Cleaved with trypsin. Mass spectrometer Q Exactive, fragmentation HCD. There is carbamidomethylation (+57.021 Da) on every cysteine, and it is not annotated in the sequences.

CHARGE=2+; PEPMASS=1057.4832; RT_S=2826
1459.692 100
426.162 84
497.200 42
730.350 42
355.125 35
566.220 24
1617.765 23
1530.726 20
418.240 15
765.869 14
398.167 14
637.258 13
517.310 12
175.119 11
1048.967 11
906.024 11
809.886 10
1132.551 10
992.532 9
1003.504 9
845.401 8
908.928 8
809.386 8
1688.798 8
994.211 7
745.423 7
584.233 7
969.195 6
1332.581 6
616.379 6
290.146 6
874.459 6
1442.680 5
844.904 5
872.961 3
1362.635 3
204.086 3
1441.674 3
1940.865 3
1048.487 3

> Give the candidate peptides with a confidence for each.
[Gln->pyro-Glu]-QADGAASAPTEEEEEVVKDR
Reliability: 99%

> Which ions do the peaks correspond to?
m/z 175.119: y1
m/z 290.146: y2
m/z 355.125: b4
m/z 398.167: a5
m/z 418.240: y3
m/z 426.162: b5
m/z 497.200: b6
m/z 517.310: y4
m/z 566.220: b7-18
m/z 584.233: b7
m/z 616.379: y5
m/z 637.258: b8-18
m/z 730.350: y12^2
m/z 745.423: y6
m/z 765.869: y13^2
m/z 809.386: y14^2
m/z 809.886: y14^2+i
m/z 844.904: y15^2
m/z 845.401: y15^2+i
m/z 874.459: y7
m/z 908.928: y17^2
m/z 1003.504: y8
m/z 1048.967: parent-17^2
m/z 1132.551: y9
m/z 1362.635: y11
m/z 1441.674: y12-18
m/z 1442.680: y12-18+i
m/z 1459.692: y12
m/z 1530.726: y13
m/z 1617.765: y14
m/z 1688.798: y15

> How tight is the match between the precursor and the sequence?
The error is +3.4 ppm relative to the theoretical m/z of 1057.4796.

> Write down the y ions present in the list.
y1, y2, y3, y4, y5, y6, y7, y8, y9, y11, y12, y13, y14, y15 and y17.